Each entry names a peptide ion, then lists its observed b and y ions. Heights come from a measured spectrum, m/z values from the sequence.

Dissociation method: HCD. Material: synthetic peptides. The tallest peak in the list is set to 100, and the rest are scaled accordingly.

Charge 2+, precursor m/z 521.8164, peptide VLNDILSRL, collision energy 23
132.102 2 y1
213.160 51 b2
288.203 4 y2
327.203 10 b3
375.235 20 y3
415.740 9 y7²⁺
442.230 17 b4
456.269 12 b8²⁺
472.282 12 y8²⁺
488.319 49 y4
555.314 12 b5
601.403 17 y5
668.398 4 b6
716.430 21 y6
830.473 100 y7
911.531 2 b8
943.557 9 y8

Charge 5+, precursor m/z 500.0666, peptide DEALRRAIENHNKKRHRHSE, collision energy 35
148.060 14 y1
235.092 4 y2
245.077 8 b2
316.114 1 b3
333.159 2 y5²⁺
371.204 7 b6²⁺
372.151 5 y3
390.207 1 b10³⁺
397.887 18 y9³⁺
411.210 4 y6²⁺
435.893 14 b11³⁺
443.573 26 y10³⁺
463.264 4 b8²⁺
473.908 11 b12³⁺
475.257 27 y7²⁺
481.587 16 y11³⁺
516.606 3 b13³⁺
527.786 47 b9²⁺
539.305 55 y8²⁺
559.304 3 b14³⁺
562.296 19 y13³⁺
584.807 79 b10²⁺
585.299 100 b5
585.975 3 y14³⁺
596.326 80 y9²⁺
653.337 12 b11²⁺
664.856 3 y10²⁺
665.311 5 y5

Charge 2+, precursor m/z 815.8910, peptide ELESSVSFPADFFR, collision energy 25
175.119 5 y1
243.134 15 b2
322.187 3 y2
372.177 10 b3
459.209 6 b4
469.256 6 y3
546.241 6 b5
584.283 3 y4
645.309 7 b6
655.320 3 y5
694.828 3 y12²⁺
732.341 4 b7
751.370 1 y13²⁺
752.373 84 y6
879.409 3 b8
899.441 33 y7
986.473 100 y8
1085.542 30 y9
1172.573 17 y10
1259.605 19 y11
1388.648 6 y12

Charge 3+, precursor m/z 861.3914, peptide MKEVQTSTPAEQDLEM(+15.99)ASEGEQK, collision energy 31
147.113 19 y1
260.143 12 b2
275.171 33 y2
389.185 14 b3
404.214 17 y3
461.235 61 y4
488.254 20 b4
569.258 9 y10²⁺
590.278 30 y5
616.312 23 b5
677.310 95 y6
717.360 20 b6
723.332 27 b13²⁺
748.347 100 y7
804.392 20 b7
839.367 58 y15²⁺
844.396 12 b15²⁺
889.891 9 y16²⁺
895.383 84 y8
905.440 66 b8
1024.425 80 y9
1073.530 44 b10
1137.509 34 y10
1202.572 25 b11
1252.536 38 y11
1330.631 12 b12
1380.595 12 y12
1445.658 23 b13
1558.742 12 b14

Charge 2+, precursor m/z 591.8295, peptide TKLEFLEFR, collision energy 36
175.119 12 y1
230.150 24 b2
322.187 27 y2
343.234 12 b3
451.230 5 y3
472.277 2 b4
541.306 4 y8²⁺
564.314 10 y4
711.382 36 y5
840.425 53 y6
953.509 100 y7

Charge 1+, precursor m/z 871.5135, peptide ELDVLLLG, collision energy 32
189.123 9 y2
243.134 35 b2
358.161 78 b3
457.229 87 b4
570.313 100 b5
683.397 39 b6

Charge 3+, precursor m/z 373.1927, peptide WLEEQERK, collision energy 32
147.113 19 y1
152.111 12 y2²⁺
280.661 6 y4²⁺
300.171 3 b2
303.214 54 y2
345.182 11 y5²⁺
409.704 20 y6²⁺
432.257 46 y3
466.246 24 y7²⁺
558.256 2 b4
560.315 61 y4
689.358 100 y5
818.400 69 y6

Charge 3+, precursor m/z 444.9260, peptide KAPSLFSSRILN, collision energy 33
133.061 92 y1
200.139 12 b2
246.145 10 y2
297.192 2 b3
345.201 2 y6²⁺
366.208 20 b7²⁺
384.224 31 b4
409.724 2 b8²⁺
418.735 2 y7²⁺
487.775 22 b9²⁺
497.308 68 b5
515.330 7 y4
544.317 6 b10²⁺
600.859 3 b11²⁺
602.362 32 y5
644.377 6 b6
689.394 100 y6
818.441 5 b8
836.462 15 y7

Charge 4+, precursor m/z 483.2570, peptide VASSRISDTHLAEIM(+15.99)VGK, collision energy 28
147.113 5 y1
171.113 15 b2
204.134 7 y2
303.203 6 y3
450.238 4 y4
507.276 6 y9²⁺
527.767 1 b10²⁺
557.800 34 y10²⁺
558.294 20 y15³⁺
563.322 6 y5
587.305 71 y16³⁺
610.984 100 y17³⁺
684.349 3 b13²⁺
692.365 11 y6
763.402 32 y7
814.409 1 b15²⁺
876.486 16 y8

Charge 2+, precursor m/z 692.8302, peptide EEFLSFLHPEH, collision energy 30
156.077 34 y1
259.092 83 b2
285.119 10 y2
382.172 97 y3
390.195 5 y6²⁺
406.161 38 b3
490.253 9 y8²⁺
519.231 31 y4
563.788 13 y9²⁺
628.309 5 y10²⁺
632.315 16 y5
753.345 4 b6
779.383 27 y6
866.416 100 y7
979.500 34 y8
1126.568 18 y9
1229.584 4 b10

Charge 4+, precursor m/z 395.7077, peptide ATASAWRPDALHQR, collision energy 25
173.092 20 b2
175.119 3 y1
220.622 7 y3²⁺
277.164 2 y4²⁺
303.178 4 y2
312.682 6 y5²⁺
393.544 3 y9³⁺
417.223 10 y10³⁺
418.722 2 y7²⁺
440.236 13 y3
446.234 40 y11³⁺
469.913 35 y12³⁺
496.773 7 y8²⁺
503.595 3 y13³⁺
553.320 2 y4
589.812 37 y9²⁺
624.358 6 y5
625.331 57 y10²⁺
668.847 100 y11²⁺
704.366 8 y12²⁺
739.385 1 y6
836.437 3 y7

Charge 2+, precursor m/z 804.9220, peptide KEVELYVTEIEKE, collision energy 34
148.060 11 y1
258.145 45 b2
276.155 100 y2
357.213 29 b3
405.198 37 y3
481.763 5 b8²⁺
486.256 18 b4
518.282 21 y4
599.340 32 b5
647.325 13 y5
748.372 26 y6
762.403 32 b6
847.441 21 y7
861.472 29 b7
962.519 11 b8
1010.504 21 y8
1091.562 24 b9
1123.588 16 y9
1204.646 11 b10
1252.631 13 y10
1333.689 13 b11
1351.699 13 y11
1480.742 5 y12

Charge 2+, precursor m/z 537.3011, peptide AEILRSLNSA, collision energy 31
177.087 53 y2
201.087 100 b2
291.130 8 y3
314.171 21 b3
427.255 2 b4
437.261 2 y8²⁺
449.261 3 b8²⁺
492.777 6 b9²⁺
583.356 16 b5
647.347 34 y6
670.388 13 b6
760.431 77 y7
783.472 39 b7
873.515 94 y8
897.515 66 b8
984.547 8 b9
1002.558 5 y9

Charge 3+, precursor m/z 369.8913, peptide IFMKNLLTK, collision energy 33
147.113 94 y1
248.160 100 y2
261.160 9 b2
358.737 12 y6²⁺
361.245 33 y3
474.329 20 y4
497.791 10 y8²⁺
588.372 62 y5
634.338 19 b5
716.466 90 y6
747.422 5 b6
847.507 29 y7